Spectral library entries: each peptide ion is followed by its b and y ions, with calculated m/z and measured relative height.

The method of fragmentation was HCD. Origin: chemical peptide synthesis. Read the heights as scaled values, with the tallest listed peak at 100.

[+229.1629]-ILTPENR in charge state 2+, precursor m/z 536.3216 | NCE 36
175.119	43	y1
289.162	100	y2
343.254	56	b1
456.338	52	b2
515.257	27	y4
557.386	95	b3
616.305	22	y5
729.389	63	y6
783.481	58	b5
897.524	17	b6

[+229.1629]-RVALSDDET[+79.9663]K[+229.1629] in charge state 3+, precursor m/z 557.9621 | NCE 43
193.639	15	b1²⁺
243.174	4	b2²⁺
278.692	17	b3²⁺
335.234	7	b4²⁺
376.276	81	y1
378.750	11	b5²⁺
386.271	18	b1
436.264	63	b6²⁺
485.340	5	b2
493.777	100	b7²⁺
556.377	9	b3
558.298	31	b8²⁺
669.461	5	b4
756.493	5	b5
871.520	12	b6
986.547	16	b7

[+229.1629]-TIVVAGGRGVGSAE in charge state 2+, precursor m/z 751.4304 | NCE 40
148.060	13	y1
219.098	16	y2
306.130	3	y3
331.218	100	b1
363.151	4	y4
444.302	63	b2
462.219	1	y5
492.314	11	b8²⁺
519.241	4	y6
520.824	3	b9²⁺
543.370	54	b3
570.359	1	b10²⁺
598.869	2	b11²⁺
642.439	29	b4
675.342	2	y7
677.904	4	b13²⁺
713.476	16	b5
732.363	3	y8
770.497	7	b6
789.385	10	y9
827.519	6	b7
860.422	19	y10
959.490	22	y11
1058.559	21	y12
1171.643	14	y13

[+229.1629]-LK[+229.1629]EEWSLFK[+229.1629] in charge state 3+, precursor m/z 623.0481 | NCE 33
262.176	2	y2²⁺
343.254	9	b1
350.760	11	b2²⁺
376.276	29	y1
415.281	32	b3²⁺
479.802	100	b4²⁺
523.344	62	y2
572.842	52	b5²⁺
616.358	88	b6²⁺
636.428	31	y3
672.900	45	b7²⁺
723.460	46	y4
746.434	24	b8²⁺
762.945	29	y8²⁺
909.540	28	y5
958.597	10	b4
1038.582	13	y6
1167.625	4	y7
1344.793	3	b7

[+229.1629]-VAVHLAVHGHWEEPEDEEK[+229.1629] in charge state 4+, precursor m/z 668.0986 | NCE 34
318.705	66	b4²⁺
329.239	7	b1
375.247	24	b5²⁺
376.276	100	y1
400.276	10	b2
410.766	35	b6²⁺
417.582	13	b10³⁺
460.300	20	b7²⁺
479.609	11	b11³⁺
488.245	54	y6²⁺
499.344	47	b3
505.318	53	y2
522.623	33	b12³⁺
528.829	7	b8²⁺
557.340	17	b9²⁺
565.637	43	b13³⁺
597.988	13	b14³⁺
625.870	44	b10²⁺
634.361	44	y3
636.403	26	b4
641.002	9	b15³⁺
679.344	14	b16³⁺
718.909	16	b11²⁺
749.388	58	y4
783.431	55	b12²⁺
820.524	8	b6
847.952	77	b13²⁺
878.430	24	y5
919.593	11	b7
975.483	40	y6
1104.526	8	y7

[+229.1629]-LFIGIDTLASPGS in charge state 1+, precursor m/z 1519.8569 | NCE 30
260.124	8	y3
343.254	34	b1
347.156	4	y4
490.323	60	b2
603.407	60	b3
660.428	54	b4
773.512	43	b5
888.539	100	b6
989.587	56	b7
1102.671	56	b8
1173.708	71	b9
1260.740	49	b10
1414.814	2	b12

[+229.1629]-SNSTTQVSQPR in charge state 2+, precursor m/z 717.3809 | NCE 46
175.119	73	y1
272.172	100	y2
317.202	55	b1
400.230	15	y3
431.245	60	b2
487.262	23	y4
518.277	38	b3
619.325	87	b4
714.389	25	y6
720.373	100	b5
848.431	100	b6
947.500	22	b7
1003.517	27	y9
1117.560	22	y10